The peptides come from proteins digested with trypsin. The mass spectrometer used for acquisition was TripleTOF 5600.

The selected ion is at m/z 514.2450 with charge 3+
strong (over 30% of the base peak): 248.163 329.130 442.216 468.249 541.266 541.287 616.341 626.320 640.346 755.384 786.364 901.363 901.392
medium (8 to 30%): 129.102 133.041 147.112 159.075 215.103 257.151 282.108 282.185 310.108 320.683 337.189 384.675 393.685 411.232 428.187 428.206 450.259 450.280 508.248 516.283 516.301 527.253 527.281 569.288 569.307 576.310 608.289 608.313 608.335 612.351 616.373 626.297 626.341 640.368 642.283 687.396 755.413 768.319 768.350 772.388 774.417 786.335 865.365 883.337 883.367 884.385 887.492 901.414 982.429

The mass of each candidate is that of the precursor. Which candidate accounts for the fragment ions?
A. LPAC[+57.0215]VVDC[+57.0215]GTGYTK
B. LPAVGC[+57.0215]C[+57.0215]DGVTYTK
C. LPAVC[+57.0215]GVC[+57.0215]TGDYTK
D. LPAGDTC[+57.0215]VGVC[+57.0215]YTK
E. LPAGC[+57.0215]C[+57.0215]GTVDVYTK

Option: A; peptide: LPAC[+57.0215]VVDC[+57.0215]GTGYTK.

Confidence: 99%
Interpreted peaks: 147.112 [y1+], 215.103 [internal VD], 248.163 [y2+], 282.185 [b3+], 329.130 [internal PAC[+57.0215]], 384.675 [y7-H2O++], 393.685 [y7++], 411.232 [y3+], 442.216 [b4+], 468.249 [y4+], 508.248 [precursor-H2O+++], 541.266 [y10-H2O++], 541.287 [b5+], 569.288 [y5+], 608.313 [y6-H2O+], 626.320 [y6+], 640.346 [b6+], 755.384 [b7+], 768.350 [y7-H2O+], 786.335 [y7+], 883.367 [y8-H2O+], 901.363 [y8+], 982.429 [y9-H2O+]